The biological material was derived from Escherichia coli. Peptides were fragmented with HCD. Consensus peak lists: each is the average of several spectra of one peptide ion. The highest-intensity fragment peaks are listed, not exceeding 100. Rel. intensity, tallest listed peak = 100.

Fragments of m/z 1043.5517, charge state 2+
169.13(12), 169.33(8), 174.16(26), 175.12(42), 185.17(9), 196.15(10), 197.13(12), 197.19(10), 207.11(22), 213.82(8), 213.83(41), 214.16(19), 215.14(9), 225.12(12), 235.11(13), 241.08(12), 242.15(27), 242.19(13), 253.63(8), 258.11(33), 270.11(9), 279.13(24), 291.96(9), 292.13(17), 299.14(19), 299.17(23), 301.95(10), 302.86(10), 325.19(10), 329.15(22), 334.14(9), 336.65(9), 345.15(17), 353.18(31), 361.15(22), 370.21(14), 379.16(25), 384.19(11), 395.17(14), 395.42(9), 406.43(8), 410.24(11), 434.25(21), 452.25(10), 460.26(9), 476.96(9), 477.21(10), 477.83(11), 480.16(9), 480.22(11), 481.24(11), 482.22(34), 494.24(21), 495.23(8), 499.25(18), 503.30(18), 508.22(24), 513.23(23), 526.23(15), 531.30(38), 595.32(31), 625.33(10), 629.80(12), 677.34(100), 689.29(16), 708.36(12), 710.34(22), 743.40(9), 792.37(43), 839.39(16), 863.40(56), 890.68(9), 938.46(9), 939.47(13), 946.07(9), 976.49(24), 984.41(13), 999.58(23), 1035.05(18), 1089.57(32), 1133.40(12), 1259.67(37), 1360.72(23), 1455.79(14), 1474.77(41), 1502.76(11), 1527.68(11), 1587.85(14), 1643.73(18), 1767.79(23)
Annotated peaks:
175.12: y1
434.25: y3
677.34: y6
792.37: y7
863.40: y8
976.49: y9
1089.57: y10
1259.67: y12
1360.72: y13
1474.77: y14
1587.85: y15
242.15: b2
370.21: b3
499.25: b4
225.12: b2-NH3
353.18: b3-NH3
481.24: b4-H2O
482.22: b4-NH3
708.36: b6-H2O
214.16: a2
258.11: internal-QE
Candidate: QIQEINTGILIAN(+0.98)GADMKR (very high)
Mods: deamidation on N13 | Matched intensity: 39% | Protein: Bifunctional protein GlmU (glmU, P0ACC7) | Protein positions: 164-182